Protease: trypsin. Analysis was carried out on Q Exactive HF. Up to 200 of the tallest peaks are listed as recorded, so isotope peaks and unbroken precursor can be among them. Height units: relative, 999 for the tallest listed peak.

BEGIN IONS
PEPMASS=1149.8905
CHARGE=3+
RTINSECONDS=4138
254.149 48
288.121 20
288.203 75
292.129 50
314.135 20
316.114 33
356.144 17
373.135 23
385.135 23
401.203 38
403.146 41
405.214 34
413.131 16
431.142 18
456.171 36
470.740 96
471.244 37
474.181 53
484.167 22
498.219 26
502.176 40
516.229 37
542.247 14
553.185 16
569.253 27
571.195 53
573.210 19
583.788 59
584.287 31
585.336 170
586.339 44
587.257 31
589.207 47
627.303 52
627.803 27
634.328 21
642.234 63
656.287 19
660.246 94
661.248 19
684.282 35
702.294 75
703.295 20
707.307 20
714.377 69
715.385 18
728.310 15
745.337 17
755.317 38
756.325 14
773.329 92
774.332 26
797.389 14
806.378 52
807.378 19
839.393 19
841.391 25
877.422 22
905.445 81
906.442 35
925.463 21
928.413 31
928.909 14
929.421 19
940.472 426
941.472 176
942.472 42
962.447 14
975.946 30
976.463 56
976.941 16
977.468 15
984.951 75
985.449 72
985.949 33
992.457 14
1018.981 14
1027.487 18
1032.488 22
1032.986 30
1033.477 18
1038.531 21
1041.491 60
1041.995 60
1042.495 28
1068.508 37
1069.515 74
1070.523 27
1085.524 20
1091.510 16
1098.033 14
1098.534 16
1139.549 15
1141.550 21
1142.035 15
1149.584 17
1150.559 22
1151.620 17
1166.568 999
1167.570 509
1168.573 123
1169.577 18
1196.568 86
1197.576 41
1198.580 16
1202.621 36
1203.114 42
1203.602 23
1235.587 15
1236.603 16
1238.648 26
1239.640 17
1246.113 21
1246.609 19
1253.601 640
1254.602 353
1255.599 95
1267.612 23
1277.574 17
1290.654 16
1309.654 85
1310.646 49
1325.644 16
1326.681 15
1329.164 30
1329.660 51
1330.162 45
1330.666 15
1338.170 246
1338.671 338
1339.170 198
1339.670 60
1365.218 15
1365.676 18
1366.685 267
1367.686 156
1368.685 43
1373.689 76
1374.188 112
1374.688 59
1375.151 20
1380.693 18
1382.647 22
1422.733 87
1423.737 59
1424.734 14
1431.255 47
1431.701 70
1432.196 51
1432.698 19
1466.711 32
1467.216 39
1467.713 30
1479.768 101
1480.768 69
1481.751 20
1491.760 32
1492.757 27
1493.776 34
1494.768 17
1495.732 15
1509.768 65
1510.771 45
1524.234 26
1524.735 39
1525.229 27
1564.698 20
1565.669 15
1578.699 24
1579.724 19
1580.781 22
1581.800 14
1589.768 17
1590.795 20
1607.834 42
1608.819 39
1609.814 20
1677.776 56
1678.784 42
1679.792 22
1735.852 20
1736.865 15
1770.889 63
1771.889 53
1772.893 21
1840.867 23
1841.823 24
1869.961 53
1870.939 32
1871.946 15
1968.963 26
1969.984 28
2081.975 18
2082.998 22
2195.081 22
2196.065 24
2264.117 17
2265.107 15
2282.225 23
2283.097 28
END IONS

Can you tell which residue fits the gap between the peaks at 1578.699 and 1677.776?
Gap of 99.077 observed, consistent with residue mass 99.068 for valine (V).

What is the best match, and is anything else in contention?
ISAEDADAPSSPNSHVVYQLLSPEPEEPAELR (99%)

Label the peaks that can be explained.
b3-18 = 254.149, internal-SAE = 288.121, y2 = 288.203, internal-YQ = 292.129, internal-SPE = 314.135, internal-AED = 316.114, internal-EPE = 356.144, internal-DADA = 373.135, b4 = 401.203, internal-SAED = 403.146, internal-YQL = 405.214, internal-EDAD = 431.142, y8^2+ = 470.740, y8^2+ isotope = 471.244, b5-18 = 498.219, b5 = 516.229, b6-18 = 569.253, y10^2+ = 583.788, y10^2+ isotope = 584.287, y5 = 585.336, y5 isotope = 586.339, y11^2+ = 627.303, y11^2+ isotope = 627.803, internal-PNSHVV = 634.328, b7-18 = 684.282, b7 = 702.294, b7 isotope = 703.295, y6 = 714.377, y6 isotope = 715.385, a8 = 745.337, b8-18 = 755.317, b8-18 isotope = 756.325, b8 = 773.329, b8 isotope = 774.332, b17^2+ = 839.393, y8 = 940.472, y8 isotope = 941.472, y8 2nd isotope = 942.472, b19-18^2+ = 975.946, b19^2+ = 984.951, b19^2+ isotope = 985.449, b19^2+ 2nd isotope = 985.949, b20-18^2+ = 1032.488, b20-18^2+ isotope = 1032.986, b20^2+ = 1041.491, b20^2+ isotope = 1041.995, b20^2+ 2nd isotope = 1042.495, y9 = 1069.515, y9 isotope = 1070.523, b21^2+ = 1098.033, b21^2+ isotope = 1098.534, b22^2+ = 1141.550, y10 = 1166.568, y10 isotope = 1167.570, y10 2nd isotope = 1168.573, y10 3rd isotope = 1169.577, y21^2+ = 1202.621, y21^2+ isotope = 1203.114, y11-18 = 1235.587, y11 = 1253.601, y11 isotope = 1254.602, y11 2nd isotope = 1255.599, y24-18^2+ = 1329.164, y24-18^2+ isotope = 1329.660, y24-18^2+ 2nd isotope = 1330.162, y24-18^2+ 3rd isotope = 1330.666, y24^2+ = 1338.170, y24^2+ isotope = 1338.671, y24^2+ 2nd isotope = 1339.170, y24^2+ 3rd isotope = 1339.670, y12 = 1366.685, y12 isotope = 1367.686, y12 2nd isotope = 1368.685, y25^2+ = 1373.689, y25^2+ isotope = 1374.188, y25^2+ 2nd isotope = 1374.688, y27^2+ = 1466.711, y27^2+ isotope = 1467.216, y27^2+ 2nd isotope = 1467.713, y13 = 1479.768, y13 isotope = 1480.768, y28^2+ = 1524.234, y28^2+ isotope = 1524.735, y28^2+ 2nd isotope = 1525.229, b16 = 1578.699, y14-17 = 1590.795, y14 = 1607.834, b17 = 1677.776, b17 isotope = 1678.784, b17 2nd isotope = 1679.792, y15 = 1770.889, y15 isotope = 1771.889, y15 2nd isotope = 1772.893, y16 = 1869.961, b20 = 2081.975

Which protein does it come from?
Cadherin-16 (CDH16, Q5E9G7), residues 358 to 389.

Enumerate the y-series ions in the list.
y2, y5, y6, y8, y9, y10, y11, y12, y13, y14, y15, y16, y21, y24, y25, y27 and y28.